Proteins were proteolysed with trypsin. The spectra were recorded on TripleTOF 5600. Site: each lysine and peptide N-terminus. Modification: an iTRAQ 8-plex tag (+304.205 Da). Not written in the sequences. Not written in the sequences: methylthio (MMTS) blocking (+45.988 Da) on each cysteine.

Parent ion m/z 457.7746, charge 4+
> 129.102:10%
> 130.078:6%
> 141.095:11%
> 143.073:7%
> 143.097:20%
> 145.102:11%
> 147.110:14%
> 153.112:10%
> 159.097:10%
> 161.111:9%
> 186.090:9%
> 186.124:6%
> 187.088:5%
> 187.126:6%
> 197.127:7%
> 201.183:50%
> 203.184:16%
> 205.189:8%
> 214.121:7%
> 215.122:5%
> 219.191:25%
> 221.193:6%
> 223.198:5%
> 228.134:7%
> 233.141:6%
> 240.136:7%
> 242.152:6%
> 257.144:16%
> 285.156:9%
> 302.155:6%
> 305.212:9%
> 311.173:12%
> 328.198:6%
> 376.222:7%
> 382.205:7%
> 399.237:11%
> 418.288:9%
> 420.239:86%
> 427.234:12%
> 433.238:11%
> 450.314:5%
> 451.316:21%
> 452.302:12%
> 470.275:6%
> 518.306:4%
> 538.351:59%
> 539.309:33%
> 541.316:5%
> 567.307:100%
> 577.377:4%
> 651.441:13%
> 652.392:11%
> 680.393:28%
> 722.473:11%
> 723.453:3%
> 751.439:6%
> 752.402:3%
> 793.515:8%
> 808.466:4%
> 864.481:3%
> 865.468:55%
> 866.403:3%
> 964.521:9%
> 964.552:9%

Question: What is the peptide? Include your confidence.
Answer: DFLAGGVAAAISK
ID confidence: confident

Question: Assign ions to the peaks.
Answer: 451.316 y1 +K, 538.351 y2 +S, 651.441 y3 +I, 722.473 y4 +A, 793.515 y5 +A, 420.239 b1 +D, 567.307 b2 +F, 680.393 b3 +L, 751.439 b4 +A, 808.466 b5 +G, 865.468 b6 +G, 964.552 b7 +V, 539.309 a2, 652.392 a3, 186.090 int(AGG), 214.121 int(GGV), 228.134 int(GVA), 242.152 int(LAG), 285.156 int(AGGV), 305.212 whole tag